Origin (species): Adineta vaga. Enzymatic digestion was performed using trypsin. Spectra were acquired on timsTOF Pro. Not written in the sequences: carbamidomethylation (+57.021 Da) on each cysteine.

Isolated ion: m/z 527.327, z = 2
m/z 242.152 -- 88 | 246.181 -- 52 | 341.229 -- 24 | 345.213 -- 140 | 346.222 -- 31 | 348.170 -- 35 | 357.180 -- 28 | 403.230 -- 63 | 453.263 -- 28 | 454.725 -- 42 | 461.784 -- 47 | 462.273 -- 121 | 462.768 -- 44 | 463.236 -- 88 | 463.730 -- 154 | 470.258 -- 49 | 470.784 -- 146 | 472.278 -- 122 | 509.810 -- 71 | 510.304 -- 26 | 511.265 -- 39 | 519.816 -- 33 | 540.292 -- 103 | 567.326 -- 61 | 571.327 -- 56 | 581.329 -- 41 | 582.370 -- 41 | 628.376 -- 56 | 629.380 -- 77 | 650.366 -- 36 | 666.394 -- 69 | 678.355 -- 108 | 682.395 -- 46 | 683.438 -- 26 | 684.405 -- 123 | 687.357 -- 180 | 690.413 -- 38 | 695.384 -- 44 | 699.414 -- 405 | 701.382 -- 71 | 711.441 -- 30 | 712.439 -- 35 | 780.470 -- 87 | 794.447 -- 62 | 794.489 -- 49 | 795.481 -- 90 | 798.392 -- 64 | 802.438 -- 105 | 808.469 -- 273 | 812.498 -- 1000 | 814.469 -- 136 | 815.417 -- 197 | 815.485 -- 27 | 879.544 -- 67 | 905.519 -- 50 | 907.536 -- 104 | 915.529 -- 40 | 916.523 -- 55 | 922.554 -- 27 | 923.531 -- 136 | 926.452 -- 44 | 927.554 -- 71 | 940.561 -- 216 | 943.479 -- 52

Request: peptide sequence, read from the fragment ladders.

The precursor sits at m/z 527.327 with charge 2+, so the neutral mass is 1052.639 Da.

y series, read from the C-terminus, beginning at water plus a proton (19.018):
y2 246.181: +227.163 = a gap consistent with K + V
y4 472.278: +226.097 = a gap consistent with E + P
y5 628.376: +156.098 = R
y6 699.414: +71.038 = A
y7 812.498: +113.084 = L/I
y8 940.561: +128.063 = Q
From the last y ion to the whole peptide (MH+): 113.09 = L/I

Starting from a proton (1.007), the b series reads from the N-terminus:
b2 242.152: +241.145 = a gap consistent with L/I + Q
b? 582.370: +340.218 = an unread stretch
b? 808.469: +226.099 = a gap consistent with E + P
b? 907.536: +99.067 = V
Taking water and the last b ion from MH+ leaves 128.10 = K

So far the sequence reads LQLAR[226.099 Da]VK, with masses in place of the unread parts. Mass does not tell L from I, so L stands for either.

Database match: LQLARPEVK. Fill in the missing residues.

PE accounts for the 226.099 gap (calc. 226.095).
Total: 1052.634 Da calculated, 1052.639 Da from the precursor.

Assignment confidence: 99%
Marked peaks:
242.152  b2
246.181  y2
341.229  int(LAR)
461.784  y8-H2O++
462.273  y8-NH3++
470.784  y8++
472.278  y4
582.370  b5
628.376  y5
682.395  y6-NH3
699.414  y6
780.470  a7
794.489  y7-H2O
795.481  y7-NH3
808.469  b7
812.498  y7
879.544  a8
907.536  b8
922.554  y8-H2O
923.531  y8-NH3
940.561  y8